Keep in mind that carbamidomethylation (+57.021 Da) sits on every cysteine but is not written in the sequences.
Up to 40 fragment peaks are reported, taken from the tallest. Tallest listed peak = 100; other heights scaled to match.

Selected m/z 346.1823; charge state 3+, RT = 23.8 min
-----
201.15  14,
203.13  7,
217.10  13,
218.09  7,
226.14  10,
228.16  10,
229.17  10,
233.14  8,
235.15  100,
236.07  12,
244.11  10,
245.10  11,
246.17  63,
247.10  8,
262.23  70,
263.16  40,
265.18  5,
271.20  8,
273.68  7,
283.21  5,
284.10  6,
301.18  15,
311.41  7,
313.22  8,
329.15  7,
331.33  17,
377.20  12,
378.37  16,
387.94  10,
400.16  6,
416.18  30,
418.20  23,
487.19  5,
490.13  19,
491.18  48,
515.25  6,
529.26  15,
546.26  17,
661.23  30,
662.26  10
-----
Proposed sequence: DFIDKGDVK
Match probability: 99%
Modified residues: none
Elemental formula: C46H73N11O16
Monoisotopic mass: 1035.5237 Da
Error: +1.3 ppm
Share of listed intensity explained: 54%
From protein: Disulfide bond formation protein D (bdbD, O32218)
Organism: Bacillus subtilis
Ion assignments: a2 235.15, y2 246.17, b4 491.18, y6 661.23, y4 418.20, y5 546.26, y6++ 331.33, b5-H2O++ 301.18, y5-NH3 529.26, b2-H2O 245.10, y6 isotope 662.26, y2-NH3 229.17, y7++ 387.94, y2-H2O 228.16, y5++ 273.68, y4-H2O 400.16

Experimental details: Organism of origin: Bacillus subtilis subsp. subtilis NCIB 3610 = ATCC 6051 = DSM 10. Sample conditions: strain: NCIB 3610; material: pellicle biofilm cells; time: 32 h. Digestion: trypsin. Fragmentation was done with HCD. Fragment tolerance: 0.5 m/z.